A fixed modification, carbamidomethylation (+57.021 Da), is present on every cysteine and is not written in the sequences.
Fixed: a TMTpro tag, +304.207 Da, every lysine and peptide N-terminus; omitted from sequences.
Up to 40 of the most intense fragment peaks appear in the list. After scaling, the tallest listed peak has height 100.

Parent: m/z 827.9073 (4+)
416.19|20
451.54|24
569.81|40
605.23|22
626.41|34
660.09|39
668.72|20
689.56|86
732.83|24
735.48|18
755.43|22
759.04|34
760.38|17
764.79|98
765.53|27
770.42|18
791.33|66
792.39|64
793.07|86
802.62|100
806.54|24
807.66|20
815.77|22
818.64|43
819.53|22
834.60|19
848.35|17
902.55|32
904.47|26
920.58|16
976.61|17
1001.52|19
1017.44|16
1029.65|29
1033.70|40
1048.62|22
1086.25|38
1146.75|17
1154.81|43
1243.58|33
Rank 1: DNPEAAVHIFEGTHENPELIWNDNSR, probability 0.99
Mods: only the fixed ones
Elemental formula: C138[13C]7H215N39[15N]2O48
Theoretical neutral mass: 3307.5819 Da
Intensity explained: 67%
Bonds covered: 12 of 25
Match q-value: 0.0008
Taxon: Homo sapiens
Residues the ladder does not order: D1-E4, A6-V7, F10-G12, T13-E15, P17-E18, N22-R26
Peaks accounted for:
416.19  b5++
569.81  b8++
605.23  y5
626.41  b9++
689.56  b16+++
760.38  b4
764.79  b18+++ or b11++
770.42  y19+++
791.33  y6
793.07  b12++
802.62  b19+++
834.60  b13-H2O++
902.55  b6 or b21+++
904.47  y7
976.61  b15++
1001.52  b7
1017.44  y8
1029.65  y17++
1033.70  b16++
1086.25  y18++
1146.75  b18++
1154.81  y19++
1243.58  y10

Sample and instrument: The biological material was derived from Homo sapiens. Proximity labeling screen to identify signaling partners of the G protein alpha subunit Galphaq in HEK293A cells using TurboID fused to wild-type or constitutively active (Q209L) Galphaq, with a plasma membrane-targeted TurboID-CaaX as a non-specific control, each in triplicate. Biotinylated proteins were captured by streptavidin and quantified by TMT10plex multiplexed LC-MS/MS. Biotin labeling (500 µM, 1 h), streptavidin pulldown, on-bead trypsin digestion, TMT10plex labeling, high-pH reversed-phase fractionation into 8 fractions; nano-LC C18 on Orbitrap Fusion with multinotch SPS-MS3; Proteome Discoverer 2.4. Digestion: trypsin. Peptides were fragmented with CID and the spectra were recorded on Orbitrap Fusion. Low-resolution MS/MS; allow 0.5 m/z on fragment masses.